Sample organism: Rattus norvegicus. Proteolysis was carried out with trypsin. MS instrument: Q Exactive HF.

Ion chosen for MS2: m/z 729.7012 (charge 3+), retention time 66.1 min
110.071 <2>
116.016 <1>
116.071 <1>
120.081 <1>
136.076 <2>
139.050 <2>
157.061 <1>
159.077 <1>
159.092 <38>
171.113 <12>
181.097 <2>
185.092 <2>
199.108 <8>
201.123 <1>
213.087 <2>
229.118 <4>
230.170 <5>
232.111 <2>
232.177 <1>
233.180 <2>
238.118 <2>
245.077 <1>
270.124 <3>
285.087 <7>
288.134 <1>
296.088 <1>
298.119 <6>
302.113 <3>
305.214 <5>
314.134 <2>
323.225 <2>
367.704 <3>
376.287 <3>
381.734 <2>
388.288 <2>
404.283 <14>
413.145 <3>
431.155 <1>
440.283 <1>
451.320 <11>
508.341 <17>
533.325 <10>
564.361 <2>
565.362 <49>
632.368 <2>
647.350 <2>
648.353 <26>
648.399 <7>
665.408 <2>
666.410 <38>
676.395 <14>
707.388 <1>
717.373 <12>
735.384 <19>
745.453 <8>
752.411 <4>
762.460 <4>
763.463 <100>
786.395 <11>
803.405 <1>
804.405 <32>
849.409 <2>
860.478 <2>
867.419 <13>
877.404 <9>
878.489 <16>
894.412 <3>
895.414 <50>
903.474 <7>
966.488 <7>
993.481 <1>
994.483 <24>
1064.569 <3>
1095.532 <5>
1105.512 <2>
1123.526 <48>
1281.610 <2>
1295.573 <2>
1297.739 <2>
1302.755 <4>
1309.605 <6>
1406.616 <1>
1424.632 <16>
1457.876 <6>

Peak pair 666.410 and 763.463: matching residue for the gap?
A residue mass of 97.053, that of proline (P), matches the observed gap of 97.053.

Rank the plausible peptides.
[TMTpro]-VEDSC[Carbamidomethyl]VEWDPTGGK[TMTpro]
Confidence in the match: very strong, 99%

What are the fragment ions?
451.320: y(1), 508.341: y(2), 565.362: y(3), 666.410: y(4), 763.463: y(5), 878.489: y(6), 1064.569: y(7), 404.283: b(1), 533.325: b(2), 648.353: b(3), 735.384: b(4), 895.414: b(5), 994.483: b(6), 1123.526: b(7), 1309.605: b(8), 1424.632: b(9), 648.399: y(4)-H2O, 745.453: y(5)-H2O, 860.478: y(6)-H2O, 717.373: b(4)-H2O, 877.404: b(5)-H2O, 1105.512: b(7)-H2O, 1406.616: b(9)-H2O, 376.287: a(1), 707.388: a(4), 867.419: a(5), 966.488: a(6), 1095.532: a(7), 1281.610: a(8), 159.077: int TG, 171.113: int PT-CO, 181.097: int PT-H2O, 185.092: int DP-CO, 199.108: int PT, 201.123: int VE-CO, 213.087: int DP, 229.118: int VE, 245.077: int ED, 302.113: int WD, 314.134: int DPT, 413.145: int EWD-H2O, 431.155: int EWD, 159.092: W immonium, 305.214: intact tag

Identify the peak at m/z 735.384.
Ion b(4) is the peak at m/z 735.384: the first 4 residues (VEDS), charge 1+.

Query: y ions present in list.
y1, y2, y3, y4, y5, y6 and y7.

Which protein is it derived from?
Fibronectin type III and SPRY domain containing 1-like (Fsd1l, A0A0G2JZ60), residues 283 to 296.